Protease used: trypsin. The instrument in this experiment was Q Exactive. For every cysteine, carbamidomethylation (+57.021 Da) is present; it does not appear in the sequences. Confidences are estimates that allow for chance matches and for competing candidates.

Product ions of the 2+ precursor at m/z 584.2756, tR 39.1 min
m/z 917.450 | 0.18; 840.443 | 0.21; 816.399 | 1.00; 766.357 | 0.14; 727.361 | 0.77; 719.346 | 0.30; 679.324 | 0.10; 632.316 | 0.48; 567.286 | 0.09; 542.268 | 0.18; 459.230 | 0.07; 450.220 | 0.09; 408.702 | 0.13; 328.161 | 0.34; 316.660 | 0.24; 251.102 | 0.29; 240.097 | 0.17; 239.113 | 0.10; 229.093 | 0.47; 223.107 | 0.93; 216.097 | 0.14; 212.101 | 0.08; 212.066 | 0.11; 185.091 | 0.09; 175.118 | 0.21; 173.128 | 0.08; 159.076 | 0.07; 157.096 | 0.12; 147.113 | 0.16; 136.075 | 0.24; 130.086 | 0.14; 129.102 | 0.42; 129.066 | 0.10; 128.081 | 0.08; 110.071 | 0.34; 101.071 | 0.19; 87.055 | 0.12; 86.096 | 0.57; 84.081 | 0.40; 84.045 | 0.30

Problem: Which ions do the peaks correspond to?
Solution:
175.118	y1 +R
632.316	y5
316.660	y5 2+
719.346	y6 +S
816.399	y7 +P
408.702	y7 2+
917.450	y8 +T
459.230	y8 2+
251.102	b2 +SY
450.220	y8-H2O 2+
223.107	a2
157.096	int. PS-CO
185.091	int. PS
84.045	imm(Q-NH3)
101.071	imm(Q)
136.075	imm(Y)

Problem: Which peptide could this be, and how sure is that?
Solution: SYTPSPQMTR
How sure: very high, 99%
Lower-ranked matches: none found

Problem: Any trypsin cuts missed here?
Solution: No missed cleavages.

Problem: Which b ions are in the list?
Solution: b2.

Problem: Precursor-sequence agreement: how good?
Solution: The calculated value is m/z 584.2768, and the resulting error is -2.0 ppm.